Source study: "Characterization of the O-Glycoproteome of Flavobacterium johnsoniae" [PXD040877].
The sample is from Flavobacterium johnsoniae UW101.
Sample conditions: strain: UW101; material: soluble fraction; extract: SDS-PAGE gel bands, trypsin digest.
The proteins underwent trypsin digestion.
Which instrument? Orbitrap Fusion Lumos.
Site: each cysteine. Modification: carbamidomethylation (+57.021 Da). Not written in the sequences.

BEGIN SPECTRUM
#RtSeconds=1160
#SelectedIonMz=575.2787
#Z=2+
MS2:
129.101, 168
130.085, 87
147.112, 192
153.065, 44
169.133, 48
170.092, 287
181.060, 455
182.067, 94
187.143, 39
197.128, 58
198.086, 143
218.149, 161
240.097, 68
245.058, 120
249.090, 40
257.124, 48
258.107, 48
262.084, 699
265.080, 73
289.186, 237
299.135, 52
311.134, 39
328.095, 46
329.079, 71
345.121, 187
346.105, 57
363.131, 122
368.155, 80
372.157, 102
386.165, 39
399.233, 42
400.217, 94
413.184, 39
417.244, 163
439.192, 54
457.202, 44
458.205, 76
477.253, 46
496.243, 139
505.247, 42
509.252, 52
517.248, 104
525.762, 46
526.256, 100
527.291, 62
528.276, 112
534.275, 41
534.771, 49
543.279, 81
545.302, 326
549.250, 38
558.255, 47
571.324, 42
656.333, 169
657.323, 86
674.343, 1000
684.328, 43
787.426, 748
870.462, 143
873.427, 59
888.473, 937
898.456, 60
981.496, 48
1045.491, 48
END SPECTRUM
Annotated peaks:
y1: 147.11
y2: 218.15
y3: 289.19
y4: 417.24
y5: 545.30
y6: 674.34
y7: 787.43
y8: 888.47
b2: 262.08
b3: 363.13
y1-H2O: 129.10
y1-NH3: 130.09
y4-H2O: 399.23
y4-NH3: 400.22
y5-NH3: 528.28
y6-H2O: 656.33
y6-NH3: 657.32
y8-H2O: 870.46
y9-H2O^2: 509.25
b2-CH4SO: 198.09
b2-NH3: 245.06
b3-CH4SO: 299.14
b3-H2O: 345.12
b3-NH3: 346.11
b4-H2O: 458.21
parent-CH4SO^2: 543.28
internal EQ-H2O: 240.10
internal M(+15.99)T: 249.09
internal QQ: 257.12
internal EQ: 258.11
internal EQQ-H2O: 368.16
internal EQQ: 386.17
internal EQQA: 457.20
Peptide candidates:
- NM(+15.99)TIEQQAAK, almost certain
Precursor mass error: -5.8 ppm
Matched intensity: 73%
Cleavages seen: 8 of 9
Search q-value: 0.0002
Neutral mass: 1148.543 Da
Order taken from the database: N1-M2